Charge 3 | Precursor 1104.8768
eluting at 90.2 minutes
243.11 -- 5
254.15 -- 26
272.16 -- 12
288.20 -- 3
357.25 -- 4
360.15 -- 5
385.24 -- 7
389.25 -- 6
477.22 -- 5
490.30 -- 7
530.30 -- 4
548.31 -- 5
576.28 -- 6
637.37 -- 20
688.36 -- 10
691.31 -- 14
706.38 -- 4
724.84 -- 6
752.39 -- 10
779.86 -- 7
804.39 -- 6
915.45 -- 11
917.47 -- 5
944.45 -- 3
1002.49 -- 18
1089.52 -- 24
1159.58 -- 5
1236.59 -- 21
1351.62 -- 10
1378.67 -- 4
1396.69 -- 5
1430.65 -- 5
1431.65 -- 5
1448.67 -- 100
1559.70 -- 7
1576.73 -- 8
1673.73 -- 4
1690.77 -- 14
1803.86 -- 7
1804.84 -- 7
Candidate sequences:
- GTLLYGTPTMFVDILNQPDFSSYDFTTIR [0.99]
Modified residues: none
Chemical formula: C152H226N34O47S
Theoretical neutral mass: 3311.6060 Da
Precursor mass error: +0.8 ppm
Precursor neutral mass: 3311.609 Da
Peak labels:
| m/z | ion |
|---|---|
| 243.11 | int(NQ) |
| 254.15 | b3-H2O |
| 272.16 | b3 |
| 288.20 | y2 |
| 357.25 | a4 |
| 360.15 | int(PDF) |
| 385.24 | b4 |
| 389.25 | y3 |
| 477.22 | int(PTMF) |
| 490.30 | y4 |
| 530.30 | b5-H2O |
| 548.31 | b5 |
| 576.28 | int(PTMFV) |
| 637.37 | y5 |
| 688.36 | b7-H2O |
| 691.31 | int(PTMFVD) |
| 706.38 | b7 |
| 724.84 | y12(2+) |
| 752.39 | y6 |
| 779.86 | y13-H2O(2+) |
| 915.45 | y7 |
| 1002.49 | y8 |
| 1089.52 | y9 |
| 1236.59 | y10 |
| 1351.62 | y11 |
| 1378.67 | b13-H2O |
| 1396.69 | b13 |
| 1430.65 | y12-H2O |
| 1431.65 | y12-NH3 |
| 1448.67 | y12 |
| 1559.70 | y13-NH3 |
| 1576.73 | y13 |
| 1673.73 | y14-NH3 |
| 1690.77 | y14 |
| 1803.86 | y15 |

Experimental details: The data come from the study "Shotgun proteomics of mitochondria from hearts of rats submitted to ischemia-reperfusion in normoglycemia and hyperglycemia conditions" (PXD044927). In terms of species, the sample is from Rattus norvegicus. Peptides were generated by digestion with trypsin. Tandem mass spectra were obtained on Q Exactive HF.